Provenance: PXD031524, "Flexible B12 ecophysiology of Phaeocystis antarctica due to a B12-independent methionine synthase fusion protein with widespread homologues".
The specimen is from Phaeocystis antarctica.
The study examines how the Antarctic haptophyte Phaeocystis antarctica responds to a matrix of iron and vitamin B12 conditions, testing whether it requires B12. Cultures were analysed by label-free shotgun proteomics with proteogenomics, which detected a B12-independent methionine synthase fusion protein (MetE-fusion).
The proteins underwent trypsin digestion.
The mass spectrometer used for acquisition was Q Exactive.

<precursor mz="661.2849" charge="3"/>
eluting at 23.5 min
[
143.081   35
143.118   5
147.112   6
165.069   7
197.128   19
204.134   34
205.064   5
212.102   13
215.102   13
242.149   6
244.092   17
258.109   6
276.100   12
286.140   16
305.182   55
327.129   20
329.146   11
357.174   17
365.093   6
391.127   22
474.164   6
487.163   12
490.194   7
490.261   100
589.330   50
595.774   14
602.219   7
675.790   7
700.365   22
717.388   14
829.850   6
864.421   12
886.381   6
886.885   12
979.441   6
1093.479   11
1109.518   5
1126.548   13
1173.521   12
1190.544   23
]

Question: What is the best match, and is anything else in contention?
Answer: {"AAVDAGM(+15.99)C(+57.02)PNDM(+15.99)QVGQTGK": "99%"}

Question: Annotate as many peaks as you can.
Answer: b2 = 143.081 | y1 = 147.112 | y2 = 204.134 | int(GM(+15.99)) = 205.064 | int(PN) = 212.102 | int(VD) = 215.102 | b3 = 242.149 | int(DAG) = 244.092 | int(M(+15.99)Q) = 276.100 | int(AVD) = 286.140 | y3 = 305.182 | int(PND) = 327.129 | b4 = 357.174 | int(GM(+15.99)C(+57.02)) = 365.093 | int(DM(+15.99)Q) = 391.127 | int(PNDM(+15.99)) = 474.164 | int(C(+57.02)PND) = 487.163 | int(DM(+15.99)QV) = 490.194 | y5 = 490.261 | y6 = 589.330 | y11++ = 595.774 | int(PNDM(+15.99)Q) = 602.219 | y12++ = 675.790 | y7-NH3 = 700.365 | y7 = 717.388 | y8 = 864.421 | y9 = 979.441 | y11-CH4SO = 1126.548 | y11-NH3 = 1173.521 | y11 = 1190.544